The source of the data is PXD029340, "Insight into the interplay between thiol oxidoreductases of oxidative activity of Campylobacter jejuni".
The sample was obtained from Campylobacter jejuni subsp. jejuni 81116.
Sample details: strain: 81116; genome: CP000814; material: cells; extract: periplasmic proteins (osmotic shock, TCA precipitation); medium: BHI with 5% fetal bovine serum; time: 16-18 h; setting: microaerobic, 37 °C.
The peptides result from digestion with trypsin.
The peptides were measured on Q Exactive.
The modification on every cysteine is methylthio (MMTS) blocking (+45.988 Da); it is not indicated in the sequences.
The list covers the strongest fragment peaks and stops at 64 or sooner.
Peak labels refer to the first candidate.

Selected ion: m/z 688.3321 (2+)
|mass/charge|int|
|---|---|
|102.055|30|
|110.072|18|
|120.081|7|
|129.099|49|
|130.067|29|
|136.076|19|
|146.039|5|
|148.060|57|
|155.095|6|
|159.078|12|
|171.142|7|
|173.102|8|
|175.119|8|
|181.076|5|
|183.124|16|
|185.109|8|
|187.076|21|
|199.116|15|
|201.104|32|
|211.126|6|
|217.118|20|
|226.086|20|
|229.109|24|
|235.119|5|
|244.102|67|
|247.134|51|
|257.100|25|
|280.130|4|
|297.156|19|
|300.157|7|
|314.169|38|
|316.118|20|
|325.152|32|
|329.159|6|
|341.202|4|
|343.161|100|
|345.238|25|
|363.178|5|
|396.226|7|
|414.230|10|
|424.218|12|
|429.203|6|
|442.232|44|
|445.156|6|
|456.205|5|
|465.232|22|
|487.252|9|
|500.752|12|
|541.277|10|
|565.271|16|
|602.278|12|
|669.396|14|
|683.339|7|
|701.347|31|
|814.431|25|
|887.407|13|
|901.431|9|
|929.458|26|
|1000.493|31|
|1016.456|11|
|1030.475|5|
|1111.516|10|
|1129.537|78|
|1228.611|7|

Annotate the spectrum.
102.055 imm E
148.060 y1
300.157 int. IDA
429.203 y4-H2O
445.156 int. DDDV
465.232 b8^2+
487.252 b4
500.752 b9^2+
565.271 b10^2+
602.278 b5
683.339 b6-H2O
701.347 b6
814.431 b7
929.458 b8
1000.493 b9
1129.537 b10
1228.611 b11

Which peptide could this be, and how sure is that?
* KKDDDVIDAEVE (prob. 99%)

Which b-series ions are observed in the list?
b4, b5, b6, b7, b8, b9, b10 and b11.

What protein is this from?
Chaperone protein DnaK (dnaK, A8FLH2), residues 612 to 623.

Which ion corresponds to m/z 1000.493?
m/z 1000.493: b9, the first 9 residues (KKDDDVIDA), charge 1+.